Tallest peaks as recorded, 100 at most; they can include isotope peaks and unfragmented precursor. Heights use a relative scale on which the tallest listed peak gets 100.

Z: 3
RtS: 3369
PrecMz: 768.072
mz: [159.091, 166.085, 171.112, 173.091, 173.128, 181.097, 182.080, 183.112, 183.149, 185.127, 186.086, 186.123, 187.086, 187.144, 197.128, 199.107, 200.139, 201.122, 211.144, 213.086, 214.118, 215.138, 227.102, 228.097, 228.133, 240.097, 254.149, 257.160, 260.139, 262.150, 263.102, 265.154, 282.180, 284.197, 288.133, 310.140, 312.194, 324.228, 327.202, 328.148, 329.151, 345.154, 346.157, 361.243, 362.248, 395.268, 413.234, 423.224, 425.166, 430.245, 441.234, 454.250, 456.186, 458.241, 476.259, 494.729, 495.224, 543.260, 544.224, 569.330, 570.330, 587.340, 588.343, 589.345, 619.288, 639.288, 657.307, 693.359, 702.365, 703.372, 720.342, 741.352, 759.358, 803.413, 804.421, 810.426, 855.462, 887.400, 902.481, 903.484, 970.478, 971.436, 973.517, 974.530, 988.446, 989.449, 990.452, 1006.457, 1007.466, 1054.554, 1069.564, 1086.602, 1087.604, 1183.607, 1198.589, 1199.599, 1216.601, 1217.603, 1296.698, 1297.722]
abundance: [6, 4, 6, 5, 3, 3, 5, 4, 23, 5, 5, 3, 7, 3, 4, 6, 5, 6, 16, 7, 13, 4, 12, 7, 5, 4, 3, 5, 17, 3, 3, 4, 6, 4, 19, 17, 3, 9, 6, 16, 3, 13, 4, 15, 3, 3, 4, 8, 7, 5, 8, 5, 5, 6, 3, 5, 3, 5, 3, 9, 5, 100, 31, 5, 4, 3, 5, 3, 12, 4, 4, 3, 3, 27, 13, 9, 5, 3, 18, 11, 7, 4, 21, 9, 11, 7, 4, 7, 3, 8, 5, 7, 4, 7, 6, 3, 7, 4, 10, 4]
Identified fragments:
mz,ion
361.243,y3
587.340,y5
702.365,y6
803.413,y7
902.481,y8
973.517,y9
1086.602,y10
288.133,b2
345.154,b3
458.241,b4
720.342,b6
1006.457,b9
1216.601,b11
569.330,y5-18
1069.564,y10-17
887.400,b8-18
988.446,b9-18
1198.589,b11-18
260.139,a2
430.245,a4
171.112,internal GL
173.128,internal VT-28
181.097,internal TP-18
183.112,internal VT-18
183.149,internal PL-28
185.127,internal LA
186.086,internal GQ
187.144,internal TI-28
197.128,internal TI-18
199.107,internal TP
201.122,internal VT
211.144,internal PL
213.086,internal DP
215.138,internal TI
227.102,internal PE
263.102,internal FD
284.197,internal LAV
310.140,internal PET-18
312.194,internal TPL
324.228,internal PLL
328.148,internal PET
395.268,internal PLLA
441.234,internal PETI
159.091,imm W
329.151,internal PET M+1
346.157,b3 M+1
362.248,y3 M+1
570.330,y5-18 M+1
588.343,y5 M+1
589.345,y5 M+2
703.372,y6 M+1
804.421,y7 M+1
903.484,y8 M+1
989.449,b9-18 M+1
990.452,b9-18 M+2
1007.466,b9 M+1
1087.604,y10 M+1
1199.599,b11-18 M+1
1217.603,b11 M+1
Best match: TWGLFDGQTPLLAVTDPETIK
Conf.: 0.99
Could also be: none
PTMs: none
Share of listed intensity explained: 73%
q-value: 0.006

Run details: Experimental condition: genotype: wild type. Digest: trypsin. Fragmentation: HCD.